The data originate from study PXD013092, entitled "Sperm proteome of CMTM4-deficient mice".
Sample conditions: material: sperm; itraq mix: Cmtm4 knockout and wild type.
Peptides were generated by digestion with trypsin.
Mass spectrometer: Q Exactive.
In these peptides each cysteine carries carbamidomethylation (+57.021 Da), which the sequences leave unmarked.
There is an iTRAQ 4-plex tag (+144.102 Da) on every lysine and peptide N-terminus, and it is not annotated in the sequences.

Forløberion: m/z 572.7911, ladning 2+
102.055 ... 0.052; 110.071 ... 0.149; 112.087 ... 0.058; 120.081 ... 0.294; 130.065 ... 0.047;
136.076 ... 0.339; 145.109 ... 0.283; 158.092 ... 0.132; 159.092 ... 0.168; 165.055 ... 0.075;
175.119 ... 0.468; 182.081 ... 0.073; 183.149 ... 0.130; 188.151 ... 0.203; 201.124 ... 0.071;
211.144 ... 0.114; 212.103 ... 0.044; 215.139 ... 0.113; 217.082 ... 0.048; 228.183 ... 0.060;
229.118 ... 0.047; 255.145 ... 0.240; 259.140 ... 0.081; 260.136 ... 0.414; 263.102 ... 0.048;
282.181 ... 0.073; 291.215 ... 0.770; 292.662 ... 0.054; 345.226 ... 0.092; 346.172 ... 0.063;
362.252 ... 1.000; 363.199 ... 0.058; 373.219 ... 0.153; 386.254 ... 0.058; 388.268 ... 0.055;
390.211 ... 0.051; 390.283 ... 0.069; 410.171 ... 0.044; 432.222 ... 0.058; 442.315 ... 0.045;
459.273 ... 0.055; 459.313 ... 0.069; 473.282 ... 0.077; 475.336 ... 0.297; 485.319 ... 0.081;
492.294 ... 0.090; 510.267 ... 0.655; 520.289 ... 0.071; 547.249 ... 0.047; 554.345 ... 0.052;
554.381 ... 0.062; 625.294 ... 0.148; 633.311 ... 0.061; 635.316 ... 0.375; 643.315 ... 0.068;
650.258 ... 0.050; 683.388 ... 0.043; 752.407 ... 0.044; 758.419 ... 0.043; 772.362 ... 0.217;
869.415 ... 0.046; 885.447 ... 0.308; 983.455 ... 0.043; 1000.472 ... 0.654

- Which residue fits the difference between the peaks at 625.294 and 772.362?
  The difference is 147.068, which corresponds to phenylalanine (F), residue mass 147.068.

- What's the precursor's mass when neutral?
  From (m/z − 1.00728) × 2 we get 1143.568 Da.

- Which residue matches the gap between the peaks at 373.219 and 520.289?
  Peak-to-peak difference 147.070; matches phenylalanine (F), residue mass 147.068.

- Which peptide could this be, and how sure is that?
  DLFDFSTR
Chance of being right: 0.99

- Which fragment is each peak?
  112.087 -> imm R-NH3 | 120.081 -> imm F | 145.109 -> whole tag | 158.092 -> y1-NH3 | 175.119 -> y1 | 259.140 -> y2-NH3 | 260.136 -> b1 | 345.226 -> a2 | 346.172 -> y3-NH3 | 363.199 -> y3 | 373.219 -> b2 | 410.171 -> internal FDF | 492.294 -> a3 | 510.267 -> y4 | 520.289 -> b3 | 625.294 -> y5 | 635.316 -> b4 | 772.362 -> y6 | 869.415 -> b6 | 885.447 -> y7

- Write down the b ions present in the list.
  b1, b2, b3, b4 and b6.

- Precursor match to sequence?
  The theoretical value, m/z 572.7914, yields a relative error of -0.5 ppm.

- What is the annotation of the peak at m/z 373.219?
  mz=373.219; ion=b2; description=the first 2 residues (DL), charge 1+

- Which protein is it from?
  WD repeat-containing protein 18 (Wdr18, Q4VBE8), residues 417 to 424.